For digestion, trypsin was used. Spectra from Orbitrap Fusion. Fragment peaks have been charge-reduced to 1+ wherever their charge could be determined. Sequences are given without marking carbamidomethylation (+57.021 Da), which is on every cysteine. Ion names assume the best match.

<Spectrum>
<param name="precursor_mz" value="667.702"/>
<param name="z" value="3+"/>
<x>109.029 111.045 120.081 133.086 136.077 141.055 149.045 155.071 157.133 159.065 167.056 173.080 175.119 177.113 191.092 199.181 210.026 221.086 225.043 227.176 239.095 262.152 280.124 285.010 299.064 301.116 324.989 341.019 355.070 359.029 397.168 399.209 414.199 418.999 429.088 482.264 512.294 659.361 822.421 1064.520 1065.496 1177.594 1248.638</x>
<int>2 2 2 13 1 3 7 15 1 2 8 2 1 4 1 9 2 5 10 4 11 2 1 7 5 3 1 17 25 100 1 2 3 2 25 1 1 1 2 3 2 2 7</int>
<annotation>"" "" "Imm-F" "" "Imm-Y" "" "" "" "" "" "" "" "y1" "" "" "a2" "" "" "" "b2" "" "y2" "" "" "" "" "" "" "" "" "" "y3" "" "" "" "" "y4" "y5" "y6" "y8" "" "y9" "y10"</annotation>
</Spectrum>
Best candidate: ILGNELIAINQYFLHSR (prob. 0.90)
PTMs: none
Monoisotopic mass: 2000.0843 Da
Intensity explained: 12%
Bond coverage: 10 of 16
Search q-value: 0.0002